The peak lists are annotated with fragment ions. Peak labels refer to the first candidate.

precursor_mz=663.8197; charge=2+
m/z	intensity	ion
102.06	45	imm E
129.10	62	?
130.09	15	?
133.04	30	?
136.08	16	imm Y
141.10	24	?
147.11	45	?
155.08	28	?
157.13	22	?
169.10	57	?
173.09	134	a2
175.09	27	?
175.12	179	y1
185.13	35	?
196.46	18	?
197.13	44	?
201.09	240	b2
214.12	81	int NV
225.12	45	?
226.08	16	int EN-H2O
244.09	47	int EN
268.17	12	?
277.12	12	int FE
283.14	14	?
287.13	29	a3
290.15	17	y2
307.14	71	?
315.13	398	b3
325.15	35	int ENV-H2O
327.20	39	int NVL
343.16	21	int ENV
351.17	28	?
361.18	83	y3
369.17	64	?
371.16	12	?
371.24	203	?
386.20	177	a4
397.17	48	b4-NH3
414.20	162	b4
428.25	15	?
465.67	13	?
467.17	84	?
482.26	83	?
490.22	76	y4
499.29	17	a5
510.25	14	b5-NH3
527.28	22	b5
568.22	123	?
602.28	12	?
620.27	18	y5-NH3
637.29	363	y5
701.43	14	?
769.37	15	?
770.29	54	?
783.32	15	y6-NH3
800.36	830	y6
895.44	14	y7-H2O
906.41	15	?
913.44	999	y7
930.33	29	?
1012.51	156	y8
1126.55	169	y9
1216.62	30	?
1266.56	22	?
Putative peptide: AENVLYFEADR (near certain)
Formula: C59H87N15O20; Calculated mass: 1325.6252 Da; Backbone bonds with an ion: 9 of 10; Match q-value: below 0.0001; Protein: Protein kinase domain-containing protein (SMACR_04121, A0A8S8ZJT8); Protein positions: 428-438; Precursor neutral mass: 1325.625 Da

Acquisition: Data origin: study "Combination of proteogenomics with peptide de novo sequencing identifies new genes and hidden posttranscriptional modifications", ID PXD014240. This one is from Sordaria macrospora. The sample: strain: R19027 (wild type); genotype: wild type; genome: PRJNA391581; material: mycelium; time: 7 days; medium: BMM liquid medium; method: trypsin digestion, pH 8. The enzyme used for digestion was trypsin.